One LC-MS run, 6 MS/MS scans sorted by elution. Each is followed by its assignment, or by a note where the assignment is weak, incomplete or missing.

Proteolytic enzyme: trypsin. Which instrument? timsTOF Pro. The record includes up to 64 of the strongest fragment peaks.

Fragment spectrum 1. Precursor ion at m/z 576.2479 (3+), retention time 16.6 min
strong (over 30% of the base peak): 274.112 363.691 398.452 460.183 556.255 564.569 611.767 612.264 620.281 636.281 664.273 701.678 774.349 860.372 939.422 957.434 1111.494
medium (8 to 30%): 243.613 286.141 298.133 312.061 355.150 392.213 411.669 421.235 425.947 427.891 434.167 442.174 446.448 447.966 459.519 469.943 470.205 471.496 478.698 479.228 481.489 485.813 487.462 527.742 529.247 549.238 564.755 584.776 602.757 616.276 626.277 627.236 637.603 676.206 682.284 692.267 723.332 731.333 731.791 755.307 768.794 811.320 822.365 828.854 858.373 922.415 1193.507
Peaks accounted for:
392.213  y4
636.281  y6 +ED
860.372  y8 +SH
527.742  y10²⁺ +PP
1111.494  y11 +G
556.255  y11²⁺
620.281  y12²⁺ +Q
939.422  y9-H2O
611.767  y12-NH3²⁺
612.264  y12-NH3²⁺+i
Interpretation: ADDWQGPPSHEDGSTK
Assignment confidence: 90%
Elemental formula: C72H103N21O29

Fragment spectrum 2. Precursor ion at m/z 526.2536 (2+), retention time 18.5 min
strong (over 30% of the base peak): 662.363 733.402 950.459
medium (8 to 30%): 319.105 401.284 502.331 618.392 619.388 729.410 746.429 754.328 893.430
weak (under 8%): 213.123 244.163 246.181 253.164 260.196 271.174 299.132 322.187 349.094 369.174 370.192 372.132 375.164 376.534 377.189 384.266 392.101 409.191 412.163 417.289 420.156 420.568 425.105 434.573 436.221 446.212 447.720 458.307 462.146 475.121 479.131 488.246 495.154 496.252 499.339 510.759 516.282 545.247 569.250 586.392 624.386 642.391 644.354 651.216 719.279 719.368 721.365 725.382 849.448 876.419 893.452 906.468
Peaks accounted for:
401.284  y3 +IIR
502.331  y4 +T
662.363  y5 +C(+57.02)
733.402  y6 +A
893.430  y7 +C(+57.02)
950.459  y8 +G
319.105  b3 +TGC(+57.02)
651.216  b6 +AC(+57.02)T
271.174  y2-NH3
384.266  y3-NH3
644.354  y5-H2O
876.419  y7-NH3
372.132  b4-H2O
392.101  internal-C(+57.02)AC(+57.02)
Interpretation: TGC(+57.02)AC(+57.02)TIIR
Assignment confidence: 99%
Elemental formula: C41H74N14O14S2

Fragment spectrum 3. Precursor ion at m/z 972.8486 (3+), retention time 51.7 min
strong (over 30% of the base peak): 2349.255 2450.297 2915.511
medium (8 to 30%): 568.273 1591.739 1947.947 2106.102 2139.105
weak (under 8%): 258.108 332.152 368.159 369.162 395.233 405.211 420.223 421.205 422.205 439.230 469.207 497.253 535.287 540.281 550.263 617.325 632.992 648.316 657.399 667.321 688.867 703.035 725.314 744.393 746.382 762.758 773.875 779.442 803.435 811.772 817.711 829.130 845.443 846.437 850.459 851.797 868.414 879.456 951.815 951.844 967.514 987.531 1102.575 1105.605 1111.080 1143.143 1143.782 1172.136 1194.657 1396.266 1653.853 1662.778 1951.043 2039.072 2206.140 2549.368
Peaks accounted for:
688.867  y13²⁺
803.435  y15²⁺ +TK
1951.043  y18 +M(+15.99)VV
2139.105  y20 +TS
2349.255  y22 +PL
2450.297  y23 +T
2549.368  y24 +V
850.459  y24³⁺
368.159  b3 +YGF
568.273  b5 +VT
879.456  b8 +PLT
744.393  y14-NH3²⁺
967.514  y18-NH3²⁺
550.263  b5-H2O
540.281  a5
258.108  internal-GEA
405.211  internal-GFVT
Interpretation: YGFVTPLTSM(+15.99)VVTKPQGEASQVAHKPK
Assignment confidence: 90%
Elemental formula: C131H210N34O39S

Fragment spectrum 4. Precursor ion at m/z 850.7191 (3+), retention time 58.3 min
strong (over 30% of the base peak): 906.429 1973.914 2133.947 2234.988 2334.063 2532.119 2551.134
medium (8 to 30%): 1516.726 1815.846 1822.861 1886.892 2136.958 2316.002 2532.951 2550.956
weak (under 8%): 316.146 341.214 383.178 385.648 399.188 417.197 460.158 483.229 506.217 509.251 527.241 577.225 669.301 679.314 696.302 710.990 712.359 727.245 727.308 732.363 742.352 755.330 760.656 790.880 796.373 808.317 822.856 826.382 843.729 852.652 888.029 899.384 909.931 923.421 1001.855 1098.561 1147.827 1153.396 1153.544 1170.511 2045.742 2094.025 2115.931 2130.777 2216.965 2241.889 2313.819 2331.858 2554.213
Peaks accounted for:
696.302  y5
906.429  y7 +PI
1516.726  y12
1815.846  y15 +NGQ
1886.892  y16 +A
1973.914  y17 +S
2133.947  y18 +C(+57.02)
2234.988  y19 +T
2334.063  y20 +V
316.146  b3 +SEV
417.197  b4 +T
577.225  b5 +C(+57.02)
822.856  b15²⁺
2115.931  y18-H2O
2216.965  y19-H2O
399.188  b4-H2O
Interpretation: SEVTC(+57.02)SANGQWSHSIPIC(+57.02)YEPK
Assignment confidence: 90%
Elemental formula: C109H164N30O37S2

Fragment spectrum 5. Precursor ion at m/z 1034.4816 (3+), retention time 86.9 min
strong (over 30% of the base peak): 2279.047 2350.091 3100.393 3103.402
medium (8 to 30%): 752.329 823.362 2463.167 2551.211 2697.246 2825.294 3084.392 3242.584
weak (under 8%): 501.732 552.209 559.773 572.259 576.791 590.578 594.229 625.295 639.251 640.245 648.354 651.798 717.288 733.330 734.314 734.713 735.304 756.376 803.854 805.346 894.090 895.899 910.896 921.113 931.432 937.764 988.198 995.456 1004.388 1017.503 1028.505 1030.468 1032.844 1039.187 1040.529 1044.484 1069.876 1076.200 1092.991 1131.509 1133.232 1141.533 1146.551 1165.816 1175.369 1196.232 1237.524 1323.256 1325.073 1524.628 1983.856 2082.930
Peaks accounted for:
572.259  y4
756.376  y6 +AL
910.896  y15²⁺
1983.856  y16 +Y
2082.930  y17 +V
2279.047  y19 +PV
2350.091  y20 +A
2463.167  y21 +I
2697.246  y23 +M(+15.99)S
2825.294  y24 +Q
552.209  b4
752.329  b6 +SI
823.362  b7 +A
1131.509  y19-NH3²⁺
734.314  b6-H2O
735.304  b6-NH3
805.346  b7-H2O
Interpretation: FEQM(+15.99)SIAPVVYNYC(+57.02)DEAAQIALHMER
Assignment confidence: 90%
Elemental formula: C135H205N35O43S3

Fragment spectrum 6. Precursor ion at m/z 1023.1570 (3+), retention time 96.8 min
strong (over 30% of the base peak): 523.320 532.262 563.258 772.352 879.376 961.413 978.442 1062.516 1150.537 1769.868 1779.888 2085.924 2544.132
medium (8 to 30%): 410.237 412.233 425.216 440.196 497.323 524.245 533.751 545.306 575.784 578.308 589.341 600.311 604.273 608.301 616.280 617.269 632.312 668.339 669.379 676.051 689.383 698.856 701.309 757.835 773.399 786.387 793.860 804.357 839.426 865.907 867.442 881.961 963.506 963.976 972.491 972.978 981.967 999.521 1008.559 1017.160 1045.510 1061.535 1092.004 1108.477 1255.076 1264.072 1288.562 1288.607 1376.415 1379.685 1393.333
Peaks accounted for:
701.309  y5
772.352  y6 +A
698.856  y12²⁺
1779.888  y17
1045.510  y19²⁺ +FY
879.376  b8
978.442  b9 +V
1288.562  b11 +FY
1379.685  y12-NH3
616.280  b6-H2O
617.269  b6-NH3
961.413  b9-NH3
1108.477  b10-NH3
1017.160  prec-H2O³⁺
524.245  internal-NVFY
Interpretation: QSAM(+15.99)SIMNVFYPAGASGLNNLIADEYFK
Assignment confidence: 55%